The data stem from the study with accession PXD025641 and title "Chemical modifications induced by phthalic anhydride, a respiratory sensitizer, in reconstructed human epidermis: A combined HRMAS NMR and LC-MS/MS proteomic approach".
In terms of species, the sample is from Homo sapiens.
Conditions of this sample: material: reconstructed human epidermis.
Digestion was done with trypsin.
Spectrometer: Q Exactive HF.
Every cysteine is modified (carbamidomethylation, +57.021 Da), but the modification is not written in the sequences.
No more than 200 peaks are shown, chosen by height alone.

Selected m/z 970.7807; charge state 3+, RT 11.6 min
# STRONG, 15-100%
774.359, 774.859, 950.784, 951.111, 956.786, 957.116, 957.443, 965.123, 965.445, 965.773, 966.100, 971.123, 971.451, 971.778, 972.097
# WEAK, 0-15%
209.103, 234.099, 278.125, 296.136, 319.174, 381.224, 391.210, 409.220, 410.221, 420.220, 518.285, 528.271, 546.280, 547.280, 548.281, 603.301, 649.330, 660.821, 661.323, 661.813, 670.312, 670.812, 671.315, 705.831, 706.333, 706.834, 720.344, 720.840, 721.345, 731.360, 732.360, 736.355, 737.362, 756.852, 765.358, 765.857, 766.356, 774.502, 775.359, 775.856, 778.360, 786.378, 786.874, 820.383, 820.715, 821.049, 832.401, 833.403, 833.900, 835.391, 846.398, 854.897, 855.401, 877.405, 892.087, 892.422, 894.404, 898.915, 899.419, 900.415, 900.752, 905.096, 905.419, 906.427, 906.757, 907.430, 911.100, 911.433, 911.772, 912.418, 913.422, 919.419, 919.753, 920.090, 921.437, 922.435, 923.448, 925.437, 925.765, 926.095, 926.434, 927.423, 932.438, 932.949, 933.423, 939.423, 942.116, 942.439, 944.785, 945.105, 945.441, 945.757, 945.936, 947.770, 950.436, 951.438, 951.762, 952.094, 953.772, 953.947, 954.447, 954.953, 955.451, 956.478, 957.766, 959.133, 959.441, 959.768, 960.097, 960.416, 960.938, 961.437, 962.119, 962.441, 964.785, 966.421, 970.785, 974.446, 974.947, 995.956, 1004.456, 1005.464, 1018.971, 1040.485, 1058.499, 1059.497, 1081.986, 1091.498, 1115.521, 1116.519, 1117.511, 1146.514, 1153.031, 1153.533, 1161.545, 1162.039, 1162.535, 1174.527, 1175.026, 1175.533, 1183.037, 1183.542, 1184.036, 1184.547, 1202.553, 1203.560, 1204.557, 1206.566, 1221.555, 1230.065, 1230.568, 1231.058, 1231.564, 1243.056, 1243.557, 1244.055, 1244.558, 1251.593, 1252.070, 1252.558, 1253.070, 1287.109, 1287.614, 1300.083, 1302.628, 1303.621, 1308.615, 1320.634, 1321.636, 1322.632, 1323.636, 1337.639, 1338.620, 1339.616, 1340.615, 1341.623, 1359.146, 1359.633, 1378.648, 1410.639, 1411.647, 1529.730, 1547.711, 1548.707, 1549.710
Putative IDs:
* HGTIHGQTGDTTR[Deamidated]HAHSGHGQSTQTGSR - 0.90
Modifications: citrullination on R13
Formula: C115H180N46O44
Theoretical neutral mass: 2909.3262 Da
Mass error: -2.0 ppm
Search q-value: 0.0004
Order not shown by the fragments: H1-T3, G9-D10, T11-R13, G20-Q21, T23-Q24, G26-R28
Matched peaks: y3 at 319.174; y4 at 420.220; y6 at 649.330; y7 at 736.355; y9 at 921.437; y10 at 1058.499; y11 at 1115.521; y12 at 1202.553; y13 at 1339.616; y13(2+) at 670.312; y14 at 1410.639; y14(2+) at 705.831; y15 at 1547.711; y15(2+) at 774.359; y18(2+) at 953.947; y23(2+) at 1183.037; b3 at 296.136; b4 at 409.220; b5 at 546.280; b6 at 603.301; b7 at 731.360; b8 at 832.401; b10 at 1004.456; b15(2+) at 786.378; b16(2+) at 854.897; y10-H2O at 1040.485; y15-H2O(2+) at 765.358; y21-NH3(2+) at 1081.986; y23-NH3(2+) at 1174.527; y24-NH3(2+) at 1243.056; b3-H2O at 278.125; b4-H2O at 391.210; b5-H2O at 528.271; a4 at 381.224; a5 at 518.285; parent-H2O(3+) at 964.785; parent(3+) at 970.785; b4 13C at 410.221; b5 13C at 547.280; b5 13C2 at 548.281; y13(2+) 13C at 670.812; y13(2+) 13C2 at 671.315; y14(2+) 13C at 706.333; y14(2+) 13C2 at 706.834; b7 13C at 732.360; y7 13C at 737.362; y15-H2O(2+) 13C at 765.857; y15-H2O(2+) 13C2 at 766.356; y15(2+) 13C at 774.859; y15(2+) 13C2 at 775.359; y15(2+) 13C3 at 775.856; b15(2+) 13C at 786.874; b8 13C at 833.403; b16(2+) 13C at 855.401; y9 13C at 922.435; y18(2+) 13C at 954.447; y18(2+) 13C2 at 954.953; y18(2+) 13C3 at 955.451; b10 13C at 1005.464; y10 13C at 1059.497; y11 13C at 1116.519; y23-NH3(2+) 13C at 1175.026; y23-NH3(2+) 13C2 at 1175.533; y12 13C at 1203.560; y12 13C2 at 1204.557; y24-NH3(2+) 13C at 1243.557; y24-NH3(2+) 13C2 at 1244.055; y24-NH3(2+) 13C3 at 1244.558; y13 13C at 1340.615; y13 13C2 at 1341.623; y14 13C at 1411.647; y15 13C at 1548.707; y15 13C2 at 1549.710